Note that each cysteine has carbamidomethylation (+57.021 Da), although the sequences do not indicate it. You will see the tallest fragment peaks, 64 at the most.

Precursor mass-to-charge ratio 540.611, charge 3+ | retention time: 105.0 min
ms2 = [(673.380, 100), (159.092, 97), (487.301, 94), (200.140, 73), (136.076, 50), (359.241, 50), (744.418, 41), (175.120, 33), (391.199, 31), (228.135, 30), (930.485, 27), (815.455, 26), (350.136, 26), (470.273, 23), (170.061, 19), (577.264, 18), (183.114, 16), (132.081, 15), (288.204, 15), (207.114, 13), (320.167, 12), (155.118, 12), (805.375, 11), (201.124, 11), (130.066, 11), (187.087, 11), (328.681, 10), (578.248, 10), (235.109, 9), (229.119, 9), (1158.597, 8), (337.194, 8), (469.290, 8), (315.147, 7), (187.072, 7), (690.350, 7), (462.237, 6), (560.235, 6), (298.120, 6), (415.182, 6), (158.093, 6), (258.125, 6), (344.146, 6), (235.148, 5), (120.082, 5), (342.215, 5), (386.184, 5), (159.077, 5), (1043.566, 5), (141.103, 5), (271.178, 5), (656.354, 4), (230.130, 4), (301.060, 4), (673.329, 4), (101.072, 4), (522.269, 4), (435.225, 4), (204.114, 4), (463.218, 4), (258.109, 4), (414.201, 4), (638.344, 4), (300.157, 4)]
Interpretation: NLYADIDAAWQALR
Probability: 99%
Next best: nothing close
PTMs: none; Elemental formula: C73H110N20O22; Calculated mass: 1618.8104 Da; Intensity explained: 86%; Neutral mass: 1618.811 Da; Order taken from the database: N1-L2
Labelled peaks: 673.380 (y5+); 159.092 (W immonium); 487.301 (y4+); 200.140 (a2+); 136.076 (Y immonium); 359.241 (y3+); 744.418 (y6+); 175.120 (y1+); 391.199 (b3+); 228.135 (b2+); 930.485 (y8+); 815.455 (y7+); 350.136 (internal YAD); 470.273 (y4-NH3+); 577.264 (b5+); 288.204 (y2+); 207.114 (internal YA-CO); 805.375 (b7+); 201.124 (internal DI-CO); 328.681 (y5-NH3++); 235.109 (internal YA); 229.119 (internal DI); 1158.597 (y10+); 337.194 (y5++); 469.290 (y4-H2O+); 315.147 (internal WQ); 187.072 (internal AD); 690.350 (b6+); 462.237 (b4+); 560.235 (b5-NH3+); 415.182 (internal ADID); 158.093 (y1-NH3+); 258.125 (internal AW); 344.146 (internal DID); 342.215 (y3-NH3+); 386.184 (internal AWQ); 159.077 (internal AD-CO); 1043.566 (y9+); 271.178 (y2-NH3+); 656.354 (y5-NH3+); 230.130 (internal AW-CO); 101.072 (Q immonium); 463.218 (internal LYAD); 258.109 (internal DAA); 300.157 (internal ADI)

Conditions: The sample was obtained from Homo sapiens. Recorded for this sample: material: bladder tissue; method: LC-MS/MS, Q Exactive HF. The digesting enzyme was trypsin. Fragmentation was done with HCD.